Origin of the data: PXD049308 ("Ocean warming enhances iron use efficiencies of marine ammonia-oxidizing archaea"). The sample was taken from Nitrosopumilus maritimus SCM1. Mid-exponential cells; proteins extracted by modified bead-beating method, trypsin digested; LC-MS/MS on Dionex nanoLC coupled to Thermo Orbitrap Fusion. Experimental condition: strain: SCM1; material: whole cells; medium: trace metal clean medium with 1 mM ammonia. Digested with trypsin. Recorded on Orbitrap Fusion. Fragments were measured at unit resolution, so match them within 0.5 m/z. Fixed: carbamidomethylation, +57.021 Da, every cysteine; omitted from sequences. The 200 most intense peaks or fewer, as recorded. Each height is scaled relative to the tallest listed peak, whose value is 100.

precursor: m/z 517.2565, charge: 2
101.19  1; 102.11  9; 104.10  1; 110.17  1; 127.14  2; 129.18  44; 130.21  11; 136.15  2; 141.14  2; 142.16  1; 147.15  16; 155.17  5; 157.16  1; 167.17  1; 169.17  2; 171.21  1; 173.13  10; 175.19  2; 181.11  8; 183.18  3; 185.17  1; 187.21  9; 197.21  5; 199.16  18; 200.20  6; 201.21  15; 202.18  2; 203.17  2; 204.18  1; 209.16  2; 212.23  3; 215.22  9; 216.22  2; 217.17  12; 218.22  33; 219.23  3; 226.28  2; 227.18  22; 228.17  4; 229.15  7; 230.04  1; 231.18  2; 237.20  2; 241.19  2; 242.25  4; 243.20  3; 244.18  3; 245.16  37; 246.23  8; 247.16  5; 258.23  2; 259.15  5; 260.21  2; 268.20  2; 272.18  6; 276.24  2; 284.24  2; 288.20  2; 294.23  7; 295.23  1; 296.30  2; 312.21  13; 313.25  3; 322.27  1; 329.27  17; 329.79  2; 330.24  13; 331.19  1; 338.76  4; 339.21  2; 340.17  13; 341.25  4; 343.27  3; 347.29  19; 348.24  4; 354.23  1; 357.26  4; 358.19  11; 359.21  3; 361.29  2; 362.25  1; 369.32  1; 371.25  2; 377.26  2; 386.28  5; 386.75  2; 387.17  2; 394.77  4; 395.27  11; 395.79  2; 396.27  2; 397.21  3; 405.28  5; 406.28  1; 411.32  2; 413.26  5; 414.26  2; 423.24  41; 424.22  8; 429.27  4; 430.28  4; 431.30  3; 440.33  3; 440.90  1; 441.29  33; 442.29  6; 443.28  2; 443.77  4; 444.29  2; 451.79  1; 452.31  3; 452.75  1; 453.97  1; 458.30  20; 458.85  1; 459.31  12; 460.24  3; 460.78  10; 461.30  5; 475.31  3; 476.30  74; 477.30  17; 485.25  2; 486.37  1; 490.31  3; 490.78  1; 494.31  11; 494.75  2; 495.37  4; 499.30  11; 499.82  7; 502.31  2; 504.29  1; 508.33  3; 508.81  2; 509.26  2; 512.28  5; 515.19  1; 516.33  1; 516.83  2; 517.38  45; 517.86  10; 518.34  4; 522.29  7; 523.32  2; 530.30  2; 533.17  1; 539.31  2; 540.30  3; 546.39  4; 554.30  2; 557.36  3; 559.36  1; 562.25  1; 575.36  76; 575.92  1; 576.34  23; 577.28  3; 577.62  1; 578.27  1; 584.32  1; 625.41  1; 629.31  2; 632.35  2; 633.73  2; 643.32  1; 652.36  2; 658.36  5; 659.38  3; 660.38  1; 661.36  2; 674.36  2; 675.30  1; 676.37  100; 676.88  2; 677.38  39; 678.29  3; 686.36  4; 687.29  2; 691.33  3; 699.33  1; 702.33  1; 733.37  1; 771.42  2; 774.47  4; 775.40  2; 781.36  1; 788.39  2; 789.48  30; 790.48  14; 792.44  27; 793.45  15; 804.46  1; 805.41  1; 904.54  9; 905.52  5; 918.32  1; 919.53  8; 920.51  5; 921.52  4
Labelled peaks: y6 = 676.37, y5 = 575.36, y4 = 476.30, y1-H2O = 129.18, b2 = 245.16, b4-H2O = 441.29, y2 = 218.22, y7 = 789.48, b2-H2O = 227.18, y4-H2O = 458.30, y3 = 347.29, y4 isotope = 477.30, y3-H2O = 329.27, y1 = 147.15, y2-NH3 = 201.21, y7 isotope = 790.48, b3-H2O = 340.17, a2 = 217.17, y7(2+) = 395.27, b3 = 358.19, a1 = 102.11, y8 = 904.54, b4-H2O isotope = 442.29, y6-H2O = 658.36, y8 isotope = 905.52, b5-H2O = 540.30, y5-H2O = 557.36, b3 isotope = 359.21
Potential peptides:
* EDLTVEEAK, 0.99
Modifications: none; Theoretical neutral mass: 1032.4975 Da; Mass error: +0.9 ppm; Explained intensity: 47%; Bonds covered: 8 of 8; Protein match: Proteasome subunit beta 2 (psmB2, A9A2U7); Organism: Nitrosopumilus maritimus; Observed mass: 1032.498 Da; Residues whose order the peaks leave open: none